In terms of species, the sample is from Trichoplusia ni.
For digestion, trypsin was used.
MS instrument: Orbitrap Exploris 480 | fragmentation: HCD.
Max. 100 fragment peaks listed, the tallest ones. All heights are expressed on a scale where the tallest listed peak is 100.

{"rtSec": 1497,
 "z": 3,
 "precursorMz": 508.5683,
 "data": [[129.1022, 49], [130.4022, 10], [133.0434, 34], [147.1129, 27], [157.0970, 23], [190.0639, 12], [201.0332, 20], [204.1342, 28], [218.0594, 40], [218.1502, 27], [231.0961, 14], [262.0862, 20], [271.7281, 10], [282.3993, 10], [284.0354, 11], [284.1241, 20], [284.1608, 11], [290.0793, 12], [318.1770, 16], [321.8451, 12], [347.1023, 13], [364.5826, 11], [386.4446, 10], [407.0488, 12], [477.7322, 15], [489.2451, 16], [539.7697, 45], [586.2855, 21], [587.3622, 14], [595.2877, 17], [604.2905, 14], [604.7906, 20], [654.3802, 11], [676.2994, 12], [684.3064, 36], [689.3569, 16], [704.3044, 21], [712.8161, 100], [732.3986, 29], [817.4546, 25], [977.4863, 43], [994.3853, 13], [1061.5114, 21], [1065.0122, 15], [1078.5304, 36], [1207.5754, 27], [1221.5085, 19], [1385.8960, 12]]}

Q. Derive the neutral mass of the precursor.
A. The neutral mass is 1522.683 Da, from (m/z − 1.00728) × 3.

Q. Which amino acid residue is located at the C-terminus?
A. Lysine [K].

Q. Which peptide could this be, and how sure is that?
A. VGC[Carbamidomethyl]ETC[Carbamidomethyl]TERINGK
Confidence: 99%

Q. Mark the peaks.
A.
147.1129,y1
204.1342,y2
318.1770,y3
587.3622,y5
817.4546,y7
977.4863,y8
489.2451,y8^2
1078.5304,y9
539.7697,y9^2
1207.5754,y10
604.2905,y10^2
684.3064,y11^2
712.8161,y12^2
157.0970,b2
1061.5114,y9-NH3
595.2877,y10-H2O^2
704.3044,y12-NH3^2
129.1022,a2
190.0639,GC[Carbamidomethyl]-CO internal
218.0594,GC[Carbamidomethyl] internal
231.0961,ET internal
262.0862,TC[Carbamidomethyl] internal
290.0793,C[Carbamidomethyl]E internal
347.1023,GC[Carbamidomethyl]E internal
133.0434,Imm-C(cam)
604.7906,y10^2 M+1

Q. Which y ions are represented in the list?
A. y1, y2, y3, y5, y7, y8, y9, y10, y11 and y12.

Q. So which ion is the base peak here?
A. The signal at m/z 712.8161 corresponds to y12^2, namely the last 12 residues (GCETCTERINGK), charge 2+.

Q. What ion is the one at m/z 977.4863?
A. You are looking at y8 at m/z 977.4863, which corresponds to the last 8 residues (CTERINGK), charge 1+.